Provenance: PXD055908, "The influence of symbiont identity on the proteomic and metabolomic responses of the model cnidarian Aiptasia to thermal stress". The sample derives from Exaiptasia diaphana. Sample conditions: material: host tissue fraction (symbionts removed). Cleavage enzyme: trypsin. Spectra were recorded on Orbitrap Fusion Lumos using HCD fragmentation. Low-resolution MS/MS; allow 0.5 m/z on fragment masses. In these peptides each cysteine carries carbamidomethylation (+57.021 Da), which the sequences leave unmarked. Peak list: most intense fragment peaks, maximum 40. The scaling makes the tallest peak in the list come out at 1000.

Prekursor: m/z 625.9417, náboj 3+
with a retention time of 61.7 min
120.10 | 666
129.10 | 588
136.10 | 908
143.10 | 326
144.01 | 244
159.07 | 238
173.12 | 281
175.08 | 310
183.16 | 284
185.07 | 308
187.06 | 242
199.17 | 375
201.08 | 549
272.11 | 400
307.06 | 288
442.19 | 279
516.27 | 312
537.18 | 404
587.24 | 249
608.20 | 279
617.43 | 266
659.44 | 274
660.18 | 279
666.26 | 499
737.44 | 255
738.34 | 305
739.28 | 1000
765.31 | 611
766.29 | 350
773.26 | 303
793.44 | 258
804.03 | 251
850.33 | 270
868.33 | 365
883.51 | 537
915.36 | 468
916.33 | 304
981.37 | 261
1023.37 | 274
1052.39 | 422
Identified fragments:
  175.08 y1
  537.18 y4
  666.26 y5
  765.31 y6
  739.28 y12++
  187.06 b2
  442.19 b8++
  159.07 a2
  136.10 imm Y
  766.29 y6 iso1
Peptide call: ADDPSSYM(ox)EVVEYAQR
Chance of being right: 0.90
PTMs: oxidation on M8
Molecular formula: C79H118N20O31S
Error: +2.1 ppm
Matched intensity: 32%
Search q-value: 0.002
Protein match: Clathrin heavy chain (A0A913Y4L1)
Residues the ladder does not order: A1-D2, D3-P4, S5-M8, E9-V10, Y13-Q15